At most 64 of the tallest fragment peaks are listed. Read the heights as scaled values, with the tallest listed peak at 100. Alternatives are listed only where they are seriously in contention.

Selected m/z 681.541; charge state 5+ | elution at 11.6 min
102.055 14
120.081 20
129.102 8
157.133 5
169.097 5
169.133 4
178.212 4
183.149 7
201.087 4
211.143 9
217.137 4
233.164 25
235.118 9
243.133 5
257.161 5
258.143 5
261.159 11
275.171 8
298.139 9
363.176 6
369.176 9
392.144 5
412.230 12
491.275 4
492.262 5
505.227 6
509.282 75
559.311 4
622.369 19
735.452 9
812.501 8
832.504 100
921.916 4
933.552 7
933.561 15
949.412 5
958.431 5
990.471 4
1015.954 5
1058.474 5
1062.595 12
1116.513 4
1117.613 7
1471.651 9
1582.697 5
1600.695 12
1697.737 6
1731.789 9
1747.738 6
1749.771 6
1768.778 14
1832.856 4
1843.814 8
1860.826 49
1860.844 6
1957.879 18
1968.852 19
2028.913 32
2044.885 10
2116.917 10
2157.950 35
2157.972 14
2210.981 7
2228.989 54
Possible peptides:
1. LFEDLKEDDKTHEMEPAEAIETPLLPHQK (prob. 99%)
Monoisotopic mass: 3402.6653 Da | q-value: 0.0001 | Measured neutral mass: 3402.669 Da | Residues the ladder does not order: L1-F2, E3-D4, L5-D8, D9-M14, Q28-K29
Peaks accounted for: 102.06 (imm. E); 120.08 (imm. F); 129.10 (y1-H2O); 169.10 (internal-PA); 183.15 (internal-PL-CO); 201.09 (internal-AE); 211.14 (internal-PL); 233.16 (a2); 235.12 (internal-PH); 243.13 (internal-IE); 257.16 (y2-H2O); 258.14 (y2-NH3); 261.16 (b2); 275.17 (y2); 298.14 (internal-EPA); 363.18 (internal-PHQ); 369.18 (internal-PAEA); 392.14 (internal-FED); 412.23 (y3); 491.28 (y4-H2O); 492.26 (y4-NH3); 505.23 (b4); 509.28 (y4); 622.37 (y5); 735.45 (y6); 832.50 (y7); 921.92 (b15-H2O^2); 933.55 (y8); 990.47 (b8); 1062.60 (y9); 1731.79 (b14); 1843.81 (b15-NH3); 1860.83 (b15); 1957.88 (b16); 2028.91 (b17); 2157.97 (b18); 2210.98 (b19-H2O); 2228.99 (b19)

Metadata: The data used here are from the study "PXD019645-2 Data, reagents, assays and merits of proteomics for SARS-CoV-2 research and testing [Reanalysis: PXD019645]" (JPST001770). Peptides were produced with trypsin as the protease. The mass spectrometer used for acquisition was Orbitrap Fusion Lumos.